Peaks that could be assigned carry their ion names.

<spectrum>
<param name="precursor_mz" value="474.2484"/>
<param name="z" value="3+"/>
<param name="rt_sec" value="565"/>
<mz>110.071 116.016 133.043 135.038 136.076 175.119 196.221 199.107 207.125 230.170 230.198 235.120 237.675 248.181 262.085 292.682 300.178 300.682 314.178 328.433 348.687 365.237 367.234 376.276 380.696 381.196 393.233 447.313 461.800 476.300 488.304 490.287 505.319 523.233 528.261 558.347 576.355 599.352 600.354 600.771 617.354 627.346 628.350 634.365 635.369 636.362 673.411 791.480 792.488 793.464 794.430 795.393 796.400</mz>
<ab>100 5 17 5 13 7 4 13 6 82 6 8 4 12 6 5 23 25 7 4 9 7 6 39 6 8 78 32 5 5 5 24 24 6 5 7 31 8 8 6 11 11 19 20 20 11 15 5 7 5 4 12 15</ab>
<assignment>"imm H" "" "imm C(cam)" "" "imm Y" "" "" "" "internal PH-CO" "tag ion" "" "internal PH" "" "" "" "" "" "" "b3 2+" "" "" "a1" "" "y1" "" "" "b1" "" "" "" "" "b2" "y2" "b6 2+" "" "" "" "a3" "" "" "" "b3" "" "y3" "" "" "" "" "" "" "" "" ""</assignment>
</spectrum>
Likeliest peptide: (tmt)-YPHC(cam)EEK(tmt) (very high)
Mods: a TMT 6/10/11-plex tag on the N-terminus, carbamidomethylation on C4 and a TMT 6/10/11-plex tag on K7; Elemental formula: C57[13C]8H99N13[15N]2O18S; Theoretical neutral mass: 1419.7222 Da; Intensity explained: 54%; Backbone bonds with an ion: 6 of 6; Protein: C-X-C motif chemokine 14 (CXCL14, O95715); Location: 60-66; Organism: Homo sapiens; Precursor neutral mass: 1419.723 Da

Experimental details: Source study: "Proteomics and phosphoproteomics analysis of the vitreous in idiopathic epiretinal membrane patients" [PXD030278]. Organism(s): Homo sapiens. Recorded for this sample: material: vitreous humor. Digestion was done with trypsin. Run on Orbitrap Exploris 480, fragmented with HCD.